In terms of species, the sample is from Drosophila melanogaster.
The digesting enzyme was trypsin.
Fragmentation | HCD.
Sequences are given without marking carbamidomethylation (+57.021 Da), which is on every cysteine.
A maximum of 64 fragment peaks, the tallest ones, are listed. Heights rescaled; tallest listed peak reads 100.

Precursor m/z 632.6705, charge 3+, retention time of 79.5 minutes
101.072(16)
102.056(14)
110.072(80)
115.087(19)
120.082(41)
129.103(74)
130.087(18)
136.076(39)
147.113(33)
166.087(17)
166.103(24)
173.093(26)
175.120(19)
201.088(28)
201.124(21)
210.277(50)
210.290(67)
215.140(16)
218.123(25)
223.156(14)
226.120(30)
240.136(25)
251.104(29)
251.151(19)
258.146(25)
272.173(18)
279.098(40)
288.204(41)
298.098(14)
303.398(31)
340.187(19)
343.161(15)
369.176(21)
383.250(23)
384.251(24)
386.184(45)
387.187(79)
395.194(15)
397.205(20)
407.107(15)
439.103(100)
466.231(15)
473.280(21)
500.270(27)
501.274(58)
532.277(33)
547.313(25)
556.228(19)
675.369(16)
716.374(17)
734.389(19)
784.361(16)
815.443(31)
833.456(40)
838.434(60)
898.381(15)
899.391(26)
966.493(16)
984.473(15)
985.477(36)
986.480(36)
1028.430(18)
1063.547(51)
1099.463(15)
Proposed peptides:
- EKHPELVPQYQSLAEK: 99%
Molecular formula: C85H134N22O27; Calculated mass: 1894.9789 Da; Matched intensity: 37%; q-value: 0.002; Source protein: Leucine-rich PPR motif-containing protein, mitochondrial (bsf, Q9VJ86); Species: Drosophila melanogaster; Measured neutral mass: 1894.990 Da; Specificity: one end was not made by the enzyme
Annotated peaks: 147.113 y1, 547.313 y5, 675.369 y6, 838.434 y7, 966.493 y8, 1063.547 y9, 532.277 y9(2+), 501.274 y13(3+), 258.146 b2, 734.389 b6, 833.456 b7, 129.103 y1-18, 130.087 y1-17, 240.136 b2-18, 716.374 b6-18, 815.443 b7-18, 102.056 a1, 340.187 internal PEL, 101.072 imm(Q), 110.072 imm(H), 136.076 imm(Y)